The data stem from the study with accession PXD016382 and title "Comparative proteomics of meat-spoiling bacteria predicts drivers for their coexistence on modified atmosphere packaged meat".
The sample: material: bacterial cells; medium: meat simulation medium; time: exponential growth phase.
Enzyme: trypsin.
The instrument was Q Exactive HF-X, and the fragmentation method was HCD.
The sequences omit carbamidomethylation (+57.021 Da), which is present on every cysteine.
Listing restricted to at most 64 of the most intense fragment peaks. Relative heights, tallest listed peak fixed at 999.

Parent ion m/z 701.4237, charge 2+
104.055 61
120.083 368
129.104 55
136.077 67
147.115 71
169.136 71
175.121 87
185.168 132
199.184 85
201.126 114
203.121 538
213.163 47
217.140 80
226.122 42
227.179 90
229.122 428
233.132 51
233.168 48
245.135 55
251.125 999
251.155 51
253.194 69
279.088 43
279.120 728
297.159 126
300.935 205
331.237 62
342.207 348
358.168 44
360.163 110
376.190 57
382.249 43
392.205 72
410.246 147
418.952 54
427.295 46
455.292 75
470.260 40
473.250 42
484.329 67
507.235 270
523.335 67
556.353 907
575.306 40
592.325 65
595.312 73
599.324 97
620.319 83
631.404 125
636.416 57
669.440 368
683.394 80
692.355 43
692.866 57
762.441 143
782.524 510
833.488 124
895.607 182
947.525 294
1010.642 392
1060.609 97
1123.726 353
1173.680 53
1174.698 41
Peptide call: FMLDIILPQAIK, very strong, 99%
Mods: none
Chemical formula: C67H112N14O16S
Calculated mass: 1400.8101 Da
Explained intensity: 61%
From protein: Amino acid ABC transporter permease (artQ, A0A1D2KYQ7)
Protein positions: 136-147
Organism: Brochothrix thermosphacta
Observed mass: 1400.833 Da
Residues whose order the peaks leave open: F1-M2, P8-Q9, A10-I11
Identified fragments: 104.055 imm M, 120.083 imm F, 129.104 y1-H2O, 147.115 y1, 199.184 int II-CO, 217.140 int ML-CO, 226.122 int PQ, 227.179 int II, 245.135 int ML, 251.125 a2, 279.120 b2, 297.159 int PQA, 331.237 y3, 360.163 int MLD, 392.205 b3, 410.246 int LPQA, 473.250 int MLDI, 507.235 b4, 556.353 y5, 592.325 a5, 620.319 b5, 669.440 y6, 782.524 y7, 895.607 y8, 1010.642 y9, 1123.726 y10
Likely co-fragmented peptide: VELLNAMFPLVR (2+), giving 175.121 y1, 229.122 b2, 342.207 b3, 455.292 b4, 484.329 y4, 631.404 y5, 762.441 y6, 947.525 y8, 1060.609 y9